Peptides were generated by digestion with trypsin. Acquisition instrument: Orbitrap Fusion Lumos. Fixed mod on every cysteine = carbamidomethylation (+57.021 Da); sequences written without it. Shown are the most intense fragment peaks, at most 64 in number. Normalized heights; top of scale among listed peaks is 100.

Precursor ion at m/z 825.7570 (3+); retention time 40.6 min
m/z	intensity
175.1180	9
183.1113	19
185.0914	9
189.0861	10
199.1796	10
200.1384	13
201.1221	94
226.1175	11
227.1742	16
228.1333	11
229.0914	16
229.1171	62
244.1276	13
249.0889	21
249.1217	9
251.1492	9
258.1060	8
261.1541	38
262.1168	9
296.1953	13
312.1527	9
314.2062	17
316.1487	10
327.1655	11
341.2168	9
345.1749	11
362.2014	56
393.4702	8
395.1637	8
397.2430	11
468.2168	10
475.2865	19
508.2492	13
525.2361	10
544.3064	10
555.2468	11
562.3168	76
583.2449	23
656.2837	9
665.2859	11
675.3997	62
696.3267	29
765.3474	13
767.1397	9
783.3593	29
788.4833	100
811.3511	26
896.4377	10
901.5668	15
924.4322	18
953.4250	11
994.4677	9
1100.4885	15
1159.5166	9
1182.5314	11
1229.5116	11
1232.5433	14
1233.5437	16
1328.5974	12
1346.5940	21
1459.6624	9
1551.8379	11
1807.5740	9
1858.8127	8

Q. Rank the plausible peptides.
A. VESTGEAHISSTFNNIIISLTNK
Match confidence: near certain, 99%

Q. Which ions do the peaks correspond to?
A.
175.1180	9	?
183.1113	19	?
185.0914	9	?
189.0861	10	int ST
199.1796	10	int II-CO
200.1384	13	int NI-CO
201.1221	94	a2
226.1175	11	?
227.1742	16	int II
228.1333	11	int NI
229.0914	16	int NN
229.1171	62	b2
244.1276	13	y2-NH3
249.0889	21	?
249.1217	9	int TF
251.1492	9	int HI
258.1060	8	int GEA
261.1541	38	y2
262.1168	9	int FN
296.1953	13	int IIS-H2O
312.1527	9	?
314.2062	17	int IIS
316.1487	10	b3
327.1655	11	?
341.2168	9	int NII
345.1749	11	y3-NH3
362.2014	56	y3
393.4702	8	?
395.1637	8	int GEAH
397.2430	11	?
468.2168	10	?
475.2865	19	y4
508.2492	13	?
525.2361	10	?
544.3064	10	y5-H2O
555.2468	11	?
562.3168	76	y5
583.2449	23	?
656.2837	9	b7-H2O
665.2859	11	?
675.3997	62	y6
696.3267	29	?
765.3474	13	?
767.1397	9	?
783.3593	29	a8
788.4833	100	y7
811.3511	26	b8
896.4377	10	a9
901.5668	15	y8
924.4322	18	b9
953.4250	11	?
994.4677	9	?
1100.4885	15	?
1159.5166	9	?
1182.5314	11	?
1229.5116	11	?
1232.5433	14	?
1233.5437	16	?
1328.5974	12	b13-H2O
1346.5940	21	?
1459.6624	9	?
1551.8379	11	y14
1807.5740	9	?
1858.8127	8	?

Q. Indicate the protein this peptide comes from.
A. Small ribosomal subunit protein uS11 (rpsK, A5FN17), residues 13 to 35.